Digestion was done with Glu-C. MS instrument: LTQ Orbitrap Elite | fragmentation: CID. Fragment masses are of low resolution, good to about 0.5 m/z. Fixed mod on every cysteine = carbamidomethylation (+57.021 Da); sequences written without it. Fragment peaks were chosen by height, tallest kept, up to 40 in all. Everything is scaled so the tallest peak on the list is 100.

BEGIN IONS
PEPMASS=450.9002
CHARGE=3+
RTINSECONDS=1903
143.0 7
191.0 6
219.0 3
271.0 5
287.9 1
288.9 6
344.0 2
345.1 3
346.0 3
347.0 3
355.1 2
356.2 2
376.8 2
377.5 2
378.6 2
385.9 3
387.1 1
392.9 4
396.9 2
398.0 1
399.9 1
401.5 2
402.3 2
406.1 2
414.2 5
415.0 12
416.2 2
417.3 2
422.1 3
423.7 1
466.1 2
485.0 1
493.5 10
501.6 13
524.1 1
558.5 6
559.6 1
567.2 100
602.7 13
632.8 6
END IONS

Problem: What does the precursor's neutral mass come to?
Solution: Neutral mass: 1349.679 Da; formula: (m/z − 1.00728) × 3.

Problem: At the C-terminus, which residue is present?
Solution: E (glutamate).

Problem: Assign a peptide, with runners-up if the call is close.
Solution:
- SMMAKAKKNNVE	0.99

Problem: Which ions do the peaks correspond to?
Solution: 501.6 [y9 2+]; 567.2 [y10 2+]; 219.0 [b2]; 602.7 [b11 2+]; 191.0 [a2]

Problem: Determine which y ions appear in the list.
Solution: y9 and y10.

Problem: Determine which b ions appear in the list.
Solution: b2 and b11.

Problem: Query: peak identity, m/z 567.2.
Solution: The annotation at m/z 567.2 is y10 2+, which stands for the last 10 residues (MAKAKKNNVE), charge 2+.

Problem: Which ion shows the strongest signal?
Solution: The signal at m/z 567.2 is annotated y10 2+: the last 10 residues (MAKAKKNNVE), charge 2+.